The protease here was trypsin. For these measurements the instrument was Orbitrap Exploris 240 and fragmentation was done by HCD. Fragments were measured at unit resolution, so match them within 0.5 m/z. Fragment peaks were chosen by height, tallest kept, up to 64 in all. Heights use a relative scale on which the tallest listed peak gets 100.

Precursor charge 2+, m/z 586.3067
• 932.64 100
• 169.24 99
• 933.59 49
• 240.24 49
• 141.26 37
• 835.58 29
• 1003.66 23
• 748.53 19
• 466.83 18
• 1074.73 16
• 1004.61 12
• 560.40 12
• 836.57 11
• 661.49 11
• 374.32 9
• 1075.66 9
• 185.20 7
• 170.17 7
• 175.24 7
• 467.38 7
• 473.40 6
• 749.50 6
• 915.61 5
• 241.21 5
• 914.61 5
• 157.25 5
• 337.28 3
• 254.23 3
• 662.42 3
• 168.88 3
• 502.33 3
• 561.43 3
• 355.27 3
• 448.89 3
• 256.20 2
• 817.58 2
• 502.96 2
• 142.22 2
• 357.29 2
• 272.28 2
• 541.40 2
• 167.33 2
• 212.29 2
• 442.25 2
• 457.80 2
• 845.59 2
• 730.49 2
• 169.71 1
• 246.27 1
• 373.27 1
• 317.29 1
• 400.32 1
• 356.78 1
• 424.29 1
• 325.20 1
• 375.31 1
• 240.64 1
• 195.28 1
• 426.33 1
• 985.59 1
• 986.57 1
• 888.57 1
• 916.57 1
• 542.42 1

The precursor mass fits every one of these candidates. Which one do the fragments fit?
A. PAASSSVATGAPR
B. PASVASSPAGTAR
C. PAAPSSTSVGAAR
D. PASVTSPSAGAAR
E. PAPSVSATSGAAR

C. Matches among the b and y ions: 11 for A, 12 for B, 18 for C, 12 for D and 8 for E.

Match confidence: 0.99
Peak annotations:
- a2, 141.26
- y1-H2O, 157.25
- b2, 169.24
- y1, 175.24
- b3, 240.24
- y2, 246.27
- y3, 317.29
- b4, 337.28
- y4-NH3, 357.29
- y4, 374.32
- y4 M+1, 375.31
- y10++, 466.83
- y5, 473.40
- y11++, 502.33
- y6, 560.40
- y6 M+1, 561.43
- y7, 661.49
- y7 M+1, 662.42
- y8, 748.53
- y8 M+1, 749.50
- y9-H2O, 817.58
- y9, 835.58
- y9 M+1, 836.57
- y10-H2O, 914.61
- y10-NH3, 915.61
- y10-NH3 M+1, 916.57
- y10, 932.64
- y10 M+1, 933.59
- y11, 1003.66
- y11 M+1, 1004.61
- y12, 1074.73
- y12 M+1, 1075.66